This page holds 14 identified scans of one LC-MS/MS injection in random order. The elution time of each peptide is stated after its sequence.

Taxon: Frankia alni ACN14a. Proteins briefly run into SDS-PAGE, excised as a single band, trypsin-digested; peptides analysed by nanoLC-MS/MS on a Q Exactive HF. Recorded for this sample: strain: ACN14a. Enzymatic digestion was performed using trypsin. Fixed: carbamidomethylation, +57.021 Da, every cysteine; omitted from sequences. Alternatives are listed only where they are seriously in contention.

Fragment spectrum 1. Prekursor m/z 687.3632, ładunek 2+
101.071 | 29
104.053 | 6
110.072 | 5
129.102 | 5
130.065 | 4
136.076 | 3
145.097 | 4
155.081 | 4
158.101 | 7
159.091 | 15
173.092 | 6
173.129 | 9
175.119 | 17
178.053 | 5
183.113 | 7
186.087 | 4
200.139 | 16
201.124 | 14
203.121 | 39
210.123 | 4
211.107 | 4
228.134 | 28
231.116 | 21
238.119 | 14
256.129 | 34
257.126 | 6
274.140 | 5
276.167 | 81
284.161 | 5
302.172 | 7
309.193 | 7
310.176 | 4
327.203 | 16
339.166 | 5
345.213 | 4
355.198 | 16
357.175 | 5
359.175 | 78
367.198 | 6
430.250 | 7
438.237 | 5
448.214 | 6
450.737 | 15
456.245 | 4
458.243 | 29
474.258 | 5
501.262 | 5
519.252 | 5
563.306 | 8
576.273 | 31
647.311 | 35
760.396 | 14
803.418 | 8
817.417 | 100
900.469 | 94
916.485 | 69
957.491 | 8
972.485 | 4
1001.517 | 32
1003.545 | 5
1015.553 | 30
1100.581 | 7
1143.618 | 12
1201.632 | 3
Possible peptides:
#1 MVQVVGLAGAGDTR (almost certain)
Identified fragments:
- y9, 817.42
- y2, 276.17
- b3, 359.18
- y10, 916.49
- a2, 203.12
- y7, 647.31
- y6, 576.27
- y11, 1015.55
- imm(Q), 101.07
- b4, 458.24
- internal-VQ, 228.13
- b2, 231.12
- y1, 175.12
- internal-VQV, 327.20
- internal-VQ-CO, 200.14
- y8, 760.40
- y12, 1143.62
- y12-H2O(2+), 563.31
- a4, 430.25
- y4, 448.21
- imm(M), 104.05
- internal-AGAG, 257.13
- y5, 519.25
- internal-GAG, 186.09
Recorded at 41.7 min

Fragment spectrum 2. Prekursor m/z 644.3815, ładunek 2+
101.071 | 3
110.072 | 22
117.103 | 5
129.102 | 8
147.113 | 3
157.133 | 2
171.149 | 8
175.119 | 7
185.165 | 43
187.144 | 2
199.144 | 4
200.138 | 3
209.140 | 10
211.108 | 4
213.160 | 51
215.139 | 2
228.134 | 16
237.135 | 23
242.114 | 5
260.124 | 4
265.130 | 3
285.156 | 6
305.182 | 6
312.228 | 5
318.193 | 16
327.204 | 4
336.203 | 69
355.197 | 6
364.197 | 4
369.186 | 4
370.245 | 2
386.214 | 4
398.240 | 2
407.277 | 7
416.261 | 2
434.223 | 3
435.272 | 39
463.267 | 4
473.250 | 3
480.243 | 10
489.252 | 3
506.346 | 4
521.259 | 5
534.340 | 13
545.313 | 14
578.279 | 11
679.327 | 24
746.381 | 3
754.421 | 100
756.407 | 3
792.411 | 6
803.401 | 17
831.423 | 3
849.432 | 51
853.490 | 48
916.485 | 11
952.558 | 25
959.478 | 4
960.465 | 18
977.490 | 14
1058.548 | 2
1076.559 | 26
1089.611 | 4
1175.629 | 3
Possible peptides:
#1 VVHVVPALSPGGR (almost certain)
Identified fragments:
- y8, 754.42
- b3, 336.20
- y9, 853.49
- b4, 435.27
- y10, 952.56
- internal-VH, 237.14
- imm(H), 110.07
- b3-H2O, 318.19
- y11(2+), 545.31
- b5, 534.34
- internal-VH-CO, 209.14
- a2, 171.15
- a4, 407.28
- y1, 175.12
- y6-NH3(2+), 285.16
- internal-LSPG, 355.20
- internal-SPG, 242.11
- y4-NH3, 369.19
- y4, 386.21
- y11, 1089.61
- a5, 506.35
- b2, 199.14
- y5, 473.25
Looks chimeric with: IVVQGITGSEGTK [z=2] - y1 147.11, b2 213.16, y3 305.18, b3 312.23, y4 434.22, y5 521.26, y6 578.28, y7 679.33, y8 792.41, y9 849.43, y10 977.49, y11 1076.56, y12 1175.63
Recorded at 31.5 min

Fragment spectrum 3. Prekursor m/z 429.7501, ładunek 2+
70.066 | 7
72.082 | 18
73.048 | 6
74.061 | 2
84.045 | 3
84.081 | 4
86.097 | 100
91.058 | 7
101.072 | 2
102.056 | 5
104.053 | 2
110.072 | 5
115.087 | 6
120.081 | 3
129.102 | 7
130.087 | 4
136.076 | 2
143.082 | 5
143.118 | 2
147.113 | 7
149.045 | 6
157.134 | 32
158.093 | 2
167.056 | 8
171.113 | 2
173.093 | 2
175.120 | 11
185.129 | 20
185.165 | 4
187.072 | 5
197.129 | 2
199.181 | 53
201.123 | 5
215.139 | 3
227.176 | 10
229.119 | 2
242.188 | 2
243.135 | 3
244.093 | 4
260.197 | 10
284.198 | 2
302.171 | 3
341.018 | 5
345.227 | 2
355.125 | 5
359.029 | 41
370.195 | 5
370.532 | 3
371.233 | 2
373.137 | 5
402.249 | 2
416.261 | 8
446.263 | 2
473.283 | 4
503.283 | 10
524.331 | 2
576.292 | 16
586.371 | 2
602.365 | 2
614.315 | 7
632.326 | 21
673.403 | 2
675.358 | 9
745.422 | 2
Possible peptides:
#1 LIEGGELK (almost certain)
Identified fragments:
- imm(L/I), 86.10
- a2, 199.18
- y6, 632.33
- y5, 503.28
- y2, 260.20
- b2, 227.18
- y1-H2O, 129.10
- y1, 147.11
- y6-H2O, 614.32
- internal-EGGE, 373.14
- internal-EG, 187.07
- imm(E), 102.06
- imm(K-NH3), 84.08
- y1-NH3, 130.09
- internal-EGG, 244.09
- internal-IE-CO, 215.14
- imm(E-H2O), 84.05
- internal-IE, 243.14
- y4, 446.26
- y2-H2O, 242.19
- y3-H2O, 371.23
Looks chimeric with: ALVCAAVR [z=2] - y1 175.12, b2 185.13, b3 284.20, y3 345.23, y4 416.26, y5 576.29, y6 675.36
Recorded at 26.0 min

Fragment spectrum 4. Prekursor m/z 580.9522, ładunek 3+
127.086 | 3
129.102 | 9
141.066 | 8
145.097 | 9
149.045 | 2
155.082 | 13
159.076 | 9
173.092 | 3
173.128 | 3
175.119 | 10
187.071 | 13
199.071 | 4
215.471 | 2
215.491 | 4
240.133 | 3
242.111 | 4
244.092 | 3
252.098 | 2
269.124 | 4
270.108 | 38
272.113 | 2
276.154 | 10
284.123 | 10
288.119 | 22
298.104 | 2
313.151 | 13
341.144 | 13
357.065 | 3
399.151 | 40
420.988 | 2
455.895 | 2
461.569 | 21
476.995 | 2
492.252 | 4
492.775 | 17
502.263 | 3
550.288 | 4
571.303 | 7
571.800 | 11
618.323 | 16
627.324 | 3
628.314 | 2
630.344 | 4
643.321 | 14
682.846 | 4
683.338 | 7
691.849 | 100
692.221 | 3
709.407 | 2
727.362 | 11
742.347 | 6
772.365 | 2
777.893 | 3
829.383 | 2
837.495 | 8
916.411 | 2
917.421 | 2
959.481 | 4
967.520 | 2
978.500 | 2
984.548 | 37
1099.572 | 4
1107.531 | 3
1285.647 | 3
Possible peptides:
#1 ADTAPGEDPTRPKEKE (almost certain)
Identified fragments:
- y12(2+), 691.85
- internal-PGED, 399.15
- b3-H2O, 270.11
- y8, 984.55
- b3, 288.12
- y8(2+), 492.78
- y11(2+), 643.32
- b2, 187.07
- b4-H2O, 341.14
- internal-PG, 155.08
- y13(2+), 727.36
- y2, 276.15
- internal-PGE, 284.12
- internal-TA-CO, 145.10
- a2, 159.08
- y12-NH3(2+), 683.34
- y9(2+), 550.29
- y5, 630.34
- y12-H2O(2+), 682.85
- y9, 1099.57
- internal-PG-CO, 127.09
- y11, 1285.65
- internal-TA, 173.09
- y14(2+), 777.89
- y8-NH3, 967.52
Recorded at 9.9 min

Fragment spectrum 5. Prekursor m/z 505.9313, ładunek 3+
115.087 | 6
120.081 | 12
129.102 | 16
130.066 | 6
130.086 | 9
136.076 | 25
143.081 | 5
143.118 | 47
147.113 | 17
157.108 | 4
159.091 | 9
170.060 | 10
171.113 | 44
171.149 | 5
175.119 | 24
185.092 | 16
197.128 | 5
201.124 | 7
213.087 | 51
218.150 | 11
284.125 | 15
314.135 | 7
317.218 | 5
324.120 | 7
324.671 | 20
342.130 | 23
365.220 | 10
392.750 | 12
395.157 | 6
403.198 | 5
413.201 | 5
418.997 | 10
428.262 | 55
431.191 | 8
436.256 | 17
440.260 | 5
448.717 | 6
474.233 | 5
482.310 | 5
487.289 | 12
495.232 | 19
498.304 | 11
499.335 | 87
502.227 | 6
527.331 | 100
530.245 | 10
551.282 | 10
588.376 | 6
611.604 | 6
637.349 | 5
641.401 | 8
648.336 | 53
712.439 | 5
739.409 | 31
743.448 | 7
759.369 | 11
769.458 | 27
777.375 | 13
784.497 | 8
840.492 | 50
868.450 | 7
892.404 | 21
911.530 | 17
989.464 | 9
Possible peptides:
#1 RLTGVPDEPDAFAK (almost certain)
Identified fragments:
- b5, 527.33
- a5, 499.34
- b4, 428.26
- y6, 648.34
- b7, 739.41
- internal-PDE, 342.13
- y8, 892.40
- y6(2+), 324.67
- y9(2+), 495.23
- y4, 436.26
- y1, 147.11
- y1-H2O, 129.10
- internal-PDA, 284.13
- y7, 777.38
- imm(F), 120.08
- y7-H2O, 759.37
- y2, 218.15
- y3, 365.22
- y5, 551.28
- y9, 989.46
- y1-NH3, 130.09
- internal-PDAF, 431.19
- y2-NH3, 201.12
- b8, 868.45
- internal-PDE-H2O, 324.12
- internal-PDAFA, 502.23
Recorded at 35.4 min

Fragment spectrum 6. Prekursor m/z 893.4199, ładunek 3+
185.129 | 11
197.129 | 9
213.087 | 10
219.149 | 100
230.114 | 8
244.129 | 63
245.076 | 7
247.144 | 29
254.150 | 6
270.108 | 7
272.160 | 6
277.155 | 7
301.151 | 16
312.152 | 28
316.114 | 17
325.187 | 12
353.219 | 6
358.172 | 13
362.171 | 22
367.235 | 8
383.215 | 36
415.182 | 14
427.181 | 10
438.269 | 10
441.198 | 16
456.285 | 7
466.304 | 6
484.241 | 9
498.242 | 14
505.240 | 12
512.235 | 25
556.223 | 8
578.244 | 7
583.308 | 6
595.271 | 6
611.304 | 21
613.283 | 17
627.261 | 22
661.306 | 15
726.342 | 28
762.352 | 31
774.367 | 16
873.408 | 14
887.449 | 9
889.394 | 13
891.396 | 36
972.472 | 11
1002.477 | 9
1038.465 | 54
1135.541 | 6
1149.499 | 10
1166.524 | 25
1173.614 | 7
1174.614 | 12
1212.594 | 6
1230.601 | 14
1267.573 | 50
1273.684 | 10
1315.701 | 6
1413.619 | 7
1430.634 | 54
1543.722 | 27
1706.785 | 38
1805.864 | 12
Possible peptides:
#1 FVDPVDEAVYLYTQFETYDAHR (almost certain)
Identified fragments:
- a2, 219.15
- y11, 1430.63
- y8, 1038.47
- y10, 1267.57
- y13, 1706.79
- y3, 383.22
- y7, 891.40
- y6, 762.35
- b2, 247.14
- y12, 1543.72
- y9, 1166.52
- internal-PVDEA, 512.24
- b3, 362.17
- internal-PVDEAV, 611.30
- internal-DEA, 316.11
- internal-PVDE, 441.20
- y5, 661.31
- b8, 873.41
- internal-VDEA, 415.18
- b11-H2O, 1230.60
- y4, 498.24
- y14, 1805.86
- b9, 972.47
- internal-DP, 213.09
- internal-DPVD, 427.18
- y9-NH3, 1149.50
- internal-PV, 197.13
- internal-TQ, 230.11
- y11-NH3, 1413.62
- internal-DE, 245.08
- internal-YL, 277.16
- b10, 1135.54
Recorded at 60.2 min

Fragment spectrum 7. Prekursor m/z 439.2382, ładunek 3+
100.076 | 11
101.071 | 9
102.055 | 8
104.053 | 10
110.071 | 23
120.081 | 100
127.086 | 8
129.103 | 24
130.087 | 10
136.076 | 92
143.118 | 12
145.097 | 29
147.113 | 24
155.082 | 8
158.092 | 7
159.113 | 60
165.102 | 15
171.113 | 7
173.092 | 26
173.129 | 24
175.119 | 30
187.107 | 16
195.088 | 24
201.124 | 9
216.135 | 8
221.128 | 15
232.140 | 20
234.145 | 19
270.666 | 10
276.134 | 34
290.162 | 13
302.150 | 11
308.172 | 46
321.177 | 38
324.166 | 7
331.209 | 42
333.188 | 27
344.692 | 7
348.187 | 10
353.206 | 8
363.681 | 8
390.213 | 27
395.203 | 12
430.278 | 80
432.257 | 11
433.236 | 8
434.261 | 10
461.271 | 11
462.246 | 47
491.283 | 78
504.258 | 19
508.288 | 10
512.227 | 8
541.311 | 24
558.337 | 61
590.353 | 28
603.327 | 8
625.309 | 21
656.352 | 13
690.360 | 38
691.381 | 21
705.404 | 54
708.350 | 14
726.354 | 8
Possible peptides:
#1 HGIPGYTVGISSK (almost certain)
Identified fragments:
- imm(Y), 136.08
- y5, 491.28
- b5, 462.25
- b3, 308.17
- y3, 321.18
- y6, 590.35
- y1, 147.11
- y1-H2O, 129.10
- b2, 195.09
- imm(H), 110.07
- b6, 625.31
- y2, 234.15
- b7-H2O, 708.35
- b3-H2O, 290.16
- y4, 434.26
- y1-NH3, 130.09
- precursor-H2O(3+), 433.24
- b7, 726.35
- y2-H2O, 216.14
- b7(2+), 363.68
Recorded at 29.8 min

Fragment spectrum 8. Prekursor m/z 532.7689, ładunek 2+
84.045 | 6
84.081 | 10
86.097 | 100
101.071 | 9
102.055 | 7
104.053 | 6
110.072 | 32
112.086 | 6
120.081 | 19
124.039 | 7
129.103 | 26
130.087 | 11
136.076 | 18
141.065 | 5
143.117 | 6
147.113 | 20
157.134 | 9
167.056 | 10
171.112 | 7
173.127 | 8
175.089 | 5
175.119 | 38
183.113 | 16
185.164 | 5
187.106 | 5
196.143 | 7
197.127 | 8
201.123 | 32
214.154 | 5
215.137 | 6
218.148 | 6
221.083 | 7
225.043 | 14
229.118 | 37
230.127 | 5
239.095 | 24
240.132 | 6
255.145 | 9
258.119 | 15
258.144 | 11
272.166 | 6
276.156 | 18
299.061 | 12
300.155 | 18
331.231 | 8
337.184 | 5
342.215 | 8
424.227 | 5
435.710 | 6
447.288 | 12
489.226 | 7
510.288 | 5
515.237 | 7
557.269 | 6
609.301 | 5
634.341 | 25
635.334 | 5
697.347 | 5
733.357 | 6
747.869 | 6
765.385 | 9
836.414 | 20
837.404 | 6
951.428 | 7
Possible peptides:
#1 LDAMTSDLAK (almost certain)
Identified fragments:
- imm(L/I), 86.10
- b2, 229.12
- a2, 201.12
- y1-H2O, 129.10
- y6, 634.34
- y1, 147.11
- y8, 836.41
- b3, 300.16
- y1-NH3, 130.09
- y5-H2O(2+), 258.14
- imm(K-NH3), 84.08
- y7, 765.39
- y3, 331.23
- y9, 951.43
- y2, 218.15
- imm(M), 104.05
Recorded at 33.0 min

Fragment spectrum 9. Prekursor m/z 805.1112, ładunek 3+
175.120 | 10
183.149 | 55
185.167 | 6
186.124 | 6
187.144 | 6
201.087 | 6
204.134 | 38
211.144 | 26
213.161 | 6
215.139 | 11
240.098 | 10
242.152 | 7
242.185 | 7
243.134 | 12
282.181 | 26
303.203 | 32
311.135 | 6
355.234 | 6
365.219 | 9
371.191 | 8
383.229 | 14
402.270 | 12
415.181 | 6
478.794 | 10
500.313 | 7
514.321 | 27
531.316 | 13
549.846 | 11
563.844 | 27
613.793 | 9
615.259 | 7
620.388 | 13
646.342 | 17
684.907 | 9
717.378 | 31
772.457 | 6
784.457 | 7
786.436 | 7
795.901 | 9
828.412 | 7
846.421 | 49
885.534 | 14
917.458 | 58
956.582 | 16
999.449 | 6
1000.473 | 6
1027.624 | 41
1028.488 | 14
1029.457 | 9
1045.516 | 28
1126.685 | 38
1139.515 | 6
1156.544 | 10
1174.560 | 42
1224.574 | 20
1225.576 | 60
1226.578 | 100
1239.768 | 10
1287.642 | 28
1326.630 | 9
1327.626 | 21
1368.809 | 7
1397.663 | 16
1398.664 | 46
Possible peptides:
#1 LKKAETTLAAVLEQAEADEVVGK (almost certain)
Identified fragments:
- y9, 917.46
- y8, 846.42
- y11, 1174.56
- b10, 1027.62
- y2, 204.13
- b11, 1126.69
- y3, 303.20
- y7, 717.38
- y12, 1287.64
- y10, 1045.52
- b11(2+), 563.84
- y6, 646.34
- b9, 956.58
- b8, 885.53
- y10-NH3, 1028.49
- b12(2+), 620.39
- y5, 531.32
- internal-LE, 243.13
- y4, 402.27
- internal-TL, 215.14
- b9(2+), 478.79
- y11-H2O, 1156.54
- b12, 1239.77
- b13(2+), 684.91
- internal-LEQ, 371.19
- b13, 1368.81
- y8-H2O, 828.41
- b15(2+), 784.46
- internal-AAV, 242.15
- b2, 242.19
- internal-AE, 201.09
- internal-VL, 213.16
- internal-ADEV, 415.18
- b7, 772.46
- internal-VL-CO, 185.17
- internal-TL-CO, 187.14
- internal-LAAV, 355.23
- y2-H2O, 186.12
Recorded at 52.5 min

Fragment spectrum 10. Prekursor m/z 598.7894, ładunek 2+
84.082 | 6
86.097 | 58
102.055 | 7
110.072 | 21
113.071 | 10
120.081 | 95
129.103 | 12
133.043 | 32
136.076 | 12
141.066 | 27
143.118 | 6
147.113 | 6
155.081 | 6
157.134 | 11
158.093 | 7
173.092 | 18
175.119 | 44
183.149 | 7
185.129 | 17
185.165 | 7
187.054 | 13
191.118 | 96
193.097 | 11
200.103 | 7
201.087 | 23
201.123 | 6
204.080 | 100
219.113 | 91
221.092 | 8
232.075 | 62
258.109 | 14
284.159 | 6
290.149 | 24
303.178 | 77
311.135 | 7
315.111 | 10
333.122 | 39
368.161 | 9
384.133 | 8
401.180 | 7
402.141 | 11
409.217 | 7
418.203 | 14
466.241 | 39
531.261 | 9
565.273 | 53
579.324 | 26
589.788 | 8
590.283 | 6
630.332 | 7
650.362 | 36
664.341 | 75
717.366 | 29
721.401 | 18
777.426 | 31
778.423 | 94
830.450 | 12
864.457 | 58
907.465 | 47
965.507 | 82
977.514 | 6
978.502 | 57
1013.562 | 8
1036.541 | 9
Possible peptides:
#1 CATSLVFDGAR (almost certain)
Identified fragments:
- a2, 204.08
- imm(F), 120.08
- y9, 965.51
- y3, 303.18
- y6, 664.34
- b2, 232.08
- imm(L/I), 86.10
- y8, 864.46
- y5, 565.27
- y1, 175.12
- b3, 333.12
- a1, 133.04
- y7, 777.43
- internal-AT, 173.09
- y4, 418.20
- b4-H2O, 402.14
- b3-H2O, 315.11
- y10, 1036.54
- precursor-H2O(2+), 589.79
- y4-NH3, 401.18
- y1-NH3, 158.09
- internal-AT-H2O, 155.08
- precursor-NH3(2+), 590.28
- internal-SL, 201.12
Looks chimeric with: AFAEGAALGAYR [z=2] - b2 219.11, b3 290.15, y3 409.22, y4 466.24, y5 579.32, y6 650.36, y7 721.40, y8 778.42, y9 907.47, y10 978.50
Recorded at 38.9 min

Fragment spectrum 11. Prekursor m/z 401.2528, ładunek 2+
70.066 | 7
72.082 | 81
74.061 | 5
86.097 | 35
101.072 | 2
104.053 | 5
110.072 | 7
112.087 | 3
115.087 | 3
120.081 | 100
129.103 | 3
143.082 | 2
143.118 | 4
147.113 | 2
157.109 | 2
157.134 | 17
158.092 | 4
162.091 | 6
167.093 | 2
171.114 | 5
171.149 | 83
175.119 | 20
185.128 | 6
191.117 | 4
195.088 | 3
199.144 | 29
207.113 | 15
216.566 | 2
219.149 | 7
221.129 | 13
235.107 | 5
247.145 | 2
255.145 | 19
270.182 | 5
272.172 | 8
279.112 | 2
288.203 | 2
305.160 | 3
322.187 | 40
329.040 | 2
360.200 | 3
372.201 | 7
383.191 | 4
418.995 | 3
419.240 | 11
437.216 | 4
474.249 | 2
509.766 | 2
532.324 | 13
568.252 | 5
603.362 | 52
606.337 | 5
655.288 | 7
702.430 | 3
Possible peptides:
#1 VVALFPR (almost certain)
Identified fragments:
- imm(F), 120.08
- a2, 171.15
- imm(V), 72.08
- y5, 603.36
- imm(L/I), 86.10
- b2, 199.14
- y1, 175.12
- y2-NH3, 255.15
- internal-AL-CO, 157.13
- y4, 532.32
- y3, 419.24
- y2, 272.17
- imm(P), 70.07
- internal-AL, 185.13
- internal-VA, 171.11
- b3, 270.18
- y1-NH3, 158.09
- internal-VA-CO, 143.12
- y6, 702.43
- imm(R-NH3), 112.09
- y1-H2O, 157.11
Recorded at 42.4 min

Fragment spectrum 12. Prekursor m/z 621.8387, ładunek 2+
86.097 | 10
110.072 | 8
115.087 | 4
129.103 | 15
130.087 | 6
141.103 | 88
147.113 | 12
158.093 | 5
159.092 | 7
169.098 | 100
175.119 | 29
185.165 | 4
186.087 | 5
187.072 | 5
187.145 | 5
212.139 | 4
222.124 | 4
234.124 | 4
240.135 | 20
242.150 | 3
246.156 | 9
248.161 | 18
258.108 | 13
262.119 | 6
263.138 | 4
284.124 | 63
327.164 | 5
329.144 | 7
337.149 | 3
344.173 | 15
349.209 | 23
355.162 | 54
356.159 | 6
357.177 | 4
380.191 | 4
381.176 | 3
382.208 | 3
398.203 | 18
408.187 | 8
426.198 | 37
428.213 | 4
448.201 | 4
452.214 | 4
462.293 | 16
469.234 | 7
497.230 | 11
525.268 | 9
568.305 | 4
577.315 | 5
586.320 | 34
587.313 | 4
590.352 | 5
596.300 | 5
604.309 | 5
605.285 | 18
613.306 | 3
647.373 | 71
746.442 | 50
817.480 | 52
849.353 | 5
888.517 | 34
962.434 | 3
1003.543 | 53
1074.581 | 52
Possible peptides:
#1 APADAAVGQLTTK (almost certain)
Identified fragments:
- b2, 169.10
- a2, 141.10
- y6, 647.37
- internal-PAD, 284.12
- b4, 355.16
- y10, 1003.54
- y8, 817.48
- y11, 1074.58
- y7, 746.44
- b5, 426.20
- y9, 888.52
- y12(2+), 586.32
- y3, 349.21
- b3, 240.14
- y2, 248.16
- a5, 398.20
- y4, 462.29
- y1-H2O, 129.10
- internal-ADA, 258.11
- y1, 147.11
- imm(L/I), 86.10
- internal-PADAAV, 525.27
- b5-H2O, 408.19
- internal-ADAA, 329.14
- y1-NH3, 130.09
- y5, 590.35
- internal-GQ, 186.09
- internal-GQ-CO, 158.09
- y12-H2O(2+), 577.32
- b7, 596.30
- a4, 327.16
- internal-AD, 187.07
- a3, 212.14
- b3-H2O, 222.12
- internal-DAAV, 357.18
- a7, 568.31
- internal-QL, 242.15
- b4-H2O, 337.15
Recorded at 30.5 min

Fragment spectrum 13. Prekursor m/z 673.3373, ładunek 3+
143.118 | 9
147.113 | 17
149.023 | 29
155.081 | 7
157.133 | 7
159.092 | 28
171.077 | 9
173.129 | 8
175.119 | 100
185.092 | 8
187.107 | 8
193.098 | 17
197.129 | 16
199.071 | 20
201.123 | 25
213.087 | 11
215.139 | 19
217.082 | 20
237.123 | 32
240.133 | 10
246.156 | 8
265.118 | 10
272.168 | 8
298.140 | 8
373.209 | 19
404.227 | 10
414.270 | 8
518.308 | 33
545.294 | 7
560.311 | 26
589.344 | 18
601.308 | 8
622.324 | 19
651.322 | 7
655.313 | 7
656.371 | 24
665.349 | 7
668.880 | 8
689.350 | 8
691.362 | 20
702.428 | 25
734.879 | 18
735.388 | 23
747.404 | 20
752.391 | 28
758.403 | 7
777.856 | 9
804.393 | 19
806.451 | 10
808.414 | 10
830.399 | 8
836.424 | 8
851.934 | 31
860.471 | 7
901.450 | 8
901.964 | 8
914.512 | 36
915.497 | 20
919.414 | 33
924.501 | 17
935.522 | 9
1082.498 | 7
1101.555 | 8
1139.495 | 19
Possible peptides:
#1 ESVSFSHSDKPDLAPFVR (almost certain)
Identified fragments:
- y1, 175.12
- y8, 914.51
- y4, 518.31
- y15(2+), 851.93
- y6, 702.43
- b2, 217.08
- b2-H2O, 199.07
- y12(2+), 691.36
- y5, 589.34
- y13(2+), 734.88
- y14(2+), 808.41
- y3-NH3, 404.23
- b3-H2O, 298.14
- y16(3+), 601.31
Recorded at 41.0 min

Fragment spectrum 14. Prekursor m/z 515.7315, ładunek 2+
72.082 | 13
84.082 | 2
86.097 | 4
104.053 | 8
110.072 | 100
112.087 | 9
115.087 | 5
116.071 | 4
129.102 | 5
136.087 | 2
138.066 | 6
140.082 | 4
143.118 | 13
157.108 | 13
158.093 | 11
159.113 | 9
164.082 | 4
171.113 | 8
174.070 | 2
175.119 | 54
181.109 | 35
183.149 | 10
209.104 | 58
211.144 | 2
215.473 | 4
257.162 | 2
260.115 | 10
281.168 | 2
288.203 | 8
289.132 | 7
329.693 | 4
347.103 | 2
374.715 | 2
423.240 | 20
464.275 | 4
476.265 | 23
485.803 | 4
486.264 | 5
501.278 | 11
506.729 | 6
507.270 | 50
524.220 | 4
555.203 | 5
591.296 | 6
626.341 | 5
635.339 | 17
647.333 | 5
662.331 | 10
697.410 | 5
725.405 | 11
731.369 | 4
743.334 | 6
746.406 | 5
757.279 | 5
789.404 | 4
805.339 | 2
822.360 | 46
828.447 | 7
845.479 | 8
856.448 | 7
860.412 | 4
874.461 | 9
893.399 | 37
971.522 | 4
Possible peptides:
#1 HACADMAVR (almost certain)
Identified fragments:
- imm(H), 110.07
- b2, 209.10
- y1, 175.12
- y7, 822.36
- y8, 893.40
- a2, 181.11
- y4, 476.27
- y1-H2O, 157.11
- imm(V), 72.08
- internal-AV-CO, 143.12
- y1-NH3, 158.09
- y6, 662.33
- imm(R-NH3), 112.09
- imm(M), 104.05
- internal-AV, 171.11
- precursor-H2O(2+), 506.73
- y5, 591.30
- b5, 555.20
- b7, 757.28
- internal-CAD, 347.10
- y2-NH3, 257.16
- y7-NH3, 805.34
Recorded at 11.9 min